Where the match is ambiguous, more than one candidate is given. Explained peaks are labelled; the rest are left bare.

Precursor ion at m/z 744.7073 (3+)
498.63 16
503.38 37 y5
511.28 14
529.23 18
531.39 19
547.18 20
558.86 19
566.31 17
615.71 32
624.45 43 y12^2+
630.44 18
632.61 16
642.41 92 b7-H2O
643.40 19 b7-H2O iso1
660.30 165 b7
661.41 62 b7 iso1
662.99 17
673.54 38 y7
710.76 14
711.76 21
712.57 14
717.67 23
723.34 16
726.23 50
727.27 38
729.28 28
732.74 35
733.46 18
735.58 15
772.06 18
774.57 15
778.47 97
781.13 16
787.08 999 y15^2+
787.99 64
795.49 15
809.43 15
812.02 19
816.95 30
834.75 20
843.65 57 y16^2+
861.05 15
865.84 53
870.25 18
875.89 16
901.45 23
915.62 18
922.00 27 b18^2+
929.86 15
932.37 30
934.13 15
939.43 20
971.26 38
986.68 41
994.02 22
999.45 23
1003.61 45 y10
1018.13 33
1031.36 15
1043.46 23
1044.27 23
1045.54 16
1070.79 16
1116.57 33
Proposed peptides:
#1 SGETTAIPVEMLNDTGIIEGGK (confidence 0.90)
Modified residues: none | Formula: C94H158N24O36S | Calculated monoisotopic mass: 2231.0991 Da | Precursor error: +0.4 ppm | Intensity explained: 55% | Bonds covered: 7 of 21 | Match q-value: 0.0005 | Measured neutral mass: 2231.100 Da | Stretches of unproven order: S1-A6, P8-E10, M11-L12, N13-T15, G16-I17, E19-K22

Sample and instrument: Species in the dataset: Bathymodiolus thermophilus and Bathymodiolus azoricus. Sample conditions: material: gill tissue. Peptides were generated by digestion with trypsin. Expect fragment mass errors of up to 0.5 m/z.